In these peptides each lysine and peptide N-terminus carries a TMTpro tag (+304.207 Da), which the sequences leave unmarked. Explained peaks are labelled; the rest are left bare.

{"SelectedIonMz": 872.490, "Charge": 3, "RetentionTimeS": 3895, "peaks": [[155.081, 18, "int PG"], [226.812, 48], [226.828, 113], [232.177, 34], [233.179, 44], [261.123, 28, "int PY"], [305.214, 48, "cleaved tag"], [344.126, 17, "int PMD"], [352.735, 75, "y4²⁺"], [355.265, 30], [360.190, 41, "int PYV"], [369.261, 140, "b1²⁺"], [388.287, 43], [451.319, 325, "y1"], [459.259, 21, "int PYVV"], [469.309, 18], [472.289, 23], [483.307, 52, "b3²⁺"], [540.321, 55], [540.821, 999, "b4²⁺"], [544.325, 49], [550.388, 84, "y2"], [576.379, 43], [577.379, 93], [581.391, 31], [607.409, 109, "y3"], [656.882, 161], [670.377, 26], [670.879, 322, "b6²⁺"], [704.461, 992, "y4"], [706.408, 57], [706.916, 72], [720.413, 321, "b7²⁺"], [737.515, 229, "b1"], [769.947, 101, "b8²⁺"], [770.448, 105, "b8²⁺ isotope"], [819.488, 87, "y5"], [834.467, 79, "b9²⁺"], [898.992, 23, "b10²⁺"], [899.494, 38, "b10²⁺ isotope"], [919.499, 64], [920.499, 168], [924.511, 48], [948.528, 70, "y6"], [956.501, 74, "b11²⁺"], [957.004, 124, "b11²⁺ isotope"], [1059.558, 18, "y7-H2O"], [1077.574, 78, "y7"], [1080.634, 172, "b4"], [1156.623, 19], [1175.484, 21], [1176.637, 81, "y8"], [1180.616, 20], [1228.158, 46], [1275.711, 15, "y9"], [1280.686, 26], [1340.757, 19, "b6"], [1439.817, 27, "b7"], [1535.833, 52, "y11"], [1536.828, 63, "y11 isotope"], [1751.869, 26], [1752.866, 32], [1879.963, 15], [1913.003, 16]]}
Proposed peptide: KPMDPYVVEEDPGVK (99%)
Modifications: only the fixed ones; Calculated monoisotopic mass: 2614.4498 Da; Backbone bonds with an ion: 12 of 14; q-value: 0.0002; Precursor neutral mass: 2614.448 Da; Residues the ladder does not order: P2-M3, P5-Y6

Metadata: Protease used: trypsin. Instrument of acquisition: Orbitrap Fusion Lumos.